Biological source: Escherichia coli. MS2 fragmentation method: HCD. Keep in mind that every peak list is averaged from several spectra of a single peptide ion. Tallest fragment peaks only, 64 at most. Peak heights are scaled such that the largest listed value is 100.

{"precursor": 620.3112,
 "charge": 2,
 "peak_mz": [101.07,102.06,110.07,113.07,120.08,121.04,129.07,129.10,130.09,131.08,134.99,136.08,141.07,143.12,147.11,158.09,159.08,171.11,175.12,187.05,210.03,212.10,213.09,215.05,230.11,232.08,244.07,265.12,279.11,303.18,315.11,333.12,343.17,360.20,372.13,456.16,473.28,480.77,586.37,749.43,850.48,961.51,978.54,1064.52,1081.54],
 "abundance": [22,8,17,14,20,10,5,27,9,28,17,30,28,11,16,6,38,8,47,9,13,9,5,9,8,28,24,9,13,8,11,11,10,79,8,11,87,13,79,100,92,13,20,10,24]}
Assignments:
y1 175.12
y2 303.18
y3 360.20
y4 473.28
y5 586.37
y6 749.43
y7 850.48
y8 978.54
y1-NH3 158.09
y3-NH3 343.17
y8-NH3 961.51
y8-H2O^2 480.77
b2-H2O 244.07
b3-H2O 372.13
internal LG-CO 143.12
internal LG 171.11
internal QT-H2O 212.10
internal QT 230.11
internal TY 265.12
Imm-Q 101.07
Imm-Y 136.08
Leading candidate: TC[Carbamidomethyl]QTYILGQR (confidence 99%)
Mods: carbamidomethylation on C2
Molecular formula: C52H86N16O17S
Matched intensity: 64%
Species: Escherichia coli
Order taken from the database: T1-C2